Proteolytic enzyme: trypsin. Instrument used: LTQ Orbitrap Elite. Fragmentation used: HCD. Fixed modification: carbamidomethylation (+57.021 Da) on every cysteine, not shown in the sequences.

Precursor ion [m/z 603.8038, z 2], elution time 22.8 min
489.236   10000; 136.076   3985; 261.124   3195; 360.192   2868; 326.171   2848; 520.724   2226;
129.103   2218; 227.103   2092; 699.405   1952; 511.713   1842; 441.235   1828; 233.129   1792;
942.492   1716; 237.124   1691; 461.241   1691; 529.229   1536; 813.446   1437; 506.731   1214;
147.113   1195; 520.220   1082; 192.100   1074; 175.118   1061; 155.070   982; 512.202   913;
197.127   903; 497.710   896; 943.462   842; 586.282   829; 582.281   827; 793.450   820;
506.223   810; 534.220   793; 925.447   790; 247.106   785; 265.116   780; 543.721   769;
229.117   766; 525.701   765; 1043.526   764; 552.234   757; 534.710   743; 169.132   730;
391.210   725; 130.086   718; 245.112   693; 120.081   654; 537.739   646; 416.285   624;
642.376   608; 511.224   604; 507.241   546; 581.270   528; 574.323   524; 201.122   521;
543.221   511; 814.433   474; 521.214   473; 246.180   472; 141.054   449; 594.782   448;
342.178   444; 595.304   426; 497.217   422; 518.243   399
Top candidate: YTENGPEGLVK
How sure: 99%
Theoretical neutral mass: 1205.5928 Da
Intensity explained: 25%
Cleavages seen: 8 of 10
Neutral mass: 1205.593 Da
Order taken from the database: P6-E7, G8-L9
Fragment annotation: 147.113 -> y1, 246.180 -> y2, 416.285 -> y4, 642.376 -> y6, 699.405 -> y7, 813.446 -> y8, 942.492 -> y9, 1043.526 -> y10, 265.116 -> b2, 129.103 -> y1-H2O, 130.086 -> y1-NH3, 925.447 -> y9-NH3, 247.106 -> b2-H2O, 237.124 -> a2, 136.076 -> Imm-Y